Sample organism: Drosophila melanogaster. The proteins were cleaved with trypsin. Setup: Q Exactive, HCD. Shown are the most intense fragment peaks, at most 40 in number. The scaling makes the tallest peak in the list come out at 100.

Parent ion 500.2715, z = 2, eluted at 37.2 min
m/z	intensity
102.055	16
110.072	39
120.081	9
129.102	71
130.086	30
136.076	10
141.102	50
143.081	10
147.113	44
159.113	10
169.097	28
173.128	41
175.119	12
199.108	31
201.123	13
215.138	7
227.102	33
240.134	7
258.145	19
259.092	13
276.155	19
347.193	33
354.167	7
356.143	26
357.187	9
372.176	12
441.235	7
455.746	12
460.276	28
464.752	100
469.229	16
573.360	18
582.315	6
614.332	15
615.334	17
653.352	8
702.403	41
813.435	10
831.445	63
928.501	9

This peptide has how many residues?
The peptide has 9 residues.

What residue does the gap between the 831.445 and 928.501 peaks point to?
gap=97.056; residue=proline (P); residue mass=97.053

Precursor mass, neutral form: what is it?
A neutral mass of 998.528 Da follows from (m/z − 1.00728) × 2.

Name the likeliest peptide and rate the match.
APEEELAIK (confidence 98%)

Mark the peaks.
147.113	y1 +K
573.360	y5
702.403	y6 +E
831.445	y7 +E
928.501	y8 +P
464.752	y8(2+)
169.097	b2 +AP
129.102	y1-H2O
130.086	y1-NH3
813.435	y7-H2O
455.746	y8-H2O(2+)
141.102	a2
199.108	internal PE-CO
227.102	internal PE
259.092	internal EE
354.167	internal EEL-H2O
356.143	internal PEE
372.176	internal EEL
102.055	Imm-E